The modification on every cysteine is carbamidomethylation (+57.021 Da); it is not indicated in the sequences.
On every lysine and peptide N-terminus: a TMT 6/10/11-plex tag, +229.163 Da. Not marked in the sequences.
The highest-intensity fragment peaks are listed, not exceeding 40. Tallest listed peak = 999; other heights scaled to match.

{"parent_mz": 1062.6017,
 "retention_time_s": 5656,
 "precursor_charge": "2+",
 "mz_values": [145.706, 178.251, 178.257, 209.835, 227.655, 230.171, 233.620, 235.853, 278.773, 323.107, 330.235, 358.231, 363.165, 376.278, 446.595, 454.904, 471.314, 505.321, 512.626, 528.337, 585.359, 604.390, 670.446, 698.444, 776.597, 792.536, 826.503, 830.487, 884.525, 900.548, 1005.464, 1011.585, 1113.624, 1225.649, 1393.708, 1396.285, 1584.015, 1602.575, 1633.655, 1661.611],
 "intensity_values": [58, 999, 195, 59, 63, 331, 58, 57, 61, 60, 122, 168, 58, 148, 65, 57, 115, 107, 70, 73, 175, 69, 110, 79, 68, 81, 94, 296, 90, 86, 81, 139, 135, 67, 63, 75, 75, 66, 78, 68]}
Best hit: QLGGIQGQPWPEVQ[+0.9840]K
Conf.: confident, 99%
Other possibilities: none
Monoisotopic mass: 2123.1781 Da
Precursor error: +5.1 ppm
Intensity explained: 44%
From protein: Nicotinate-nucleotide--dimethylbenzimidazole phosphoribosyltransferase (cobT, B8G2F3)
Residues: 63-77
Fragment matches: 376.278 (y_1), 505.321 (y_2), 604.390 (y_3), 830.487 (y_5), 1113.624 (y_7), 358.231 (b_1), 471.314 (b_2), 528.337 (b_3), 585.359 (b_4), 698.444 (b_5), 826.503 (b_6), 1011.585 (b_8), 330.235 (a_1), 670.446 (a_5), 230.171 (intact tag)

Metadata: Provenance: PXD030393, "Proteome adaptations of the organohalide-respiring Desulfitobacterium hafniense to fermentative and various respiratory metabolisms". The sample under study is from Desulfitobacterium hafniense DCB-2. Sample conditions: strain: DCB-2; material: cells; extract: OFF-Gel peptide fraction; fraction: 03. The sample was digested using trypsin. For these measurements the instrument was Orbitrap Fusion Lumos and fragmentation was done by HCD.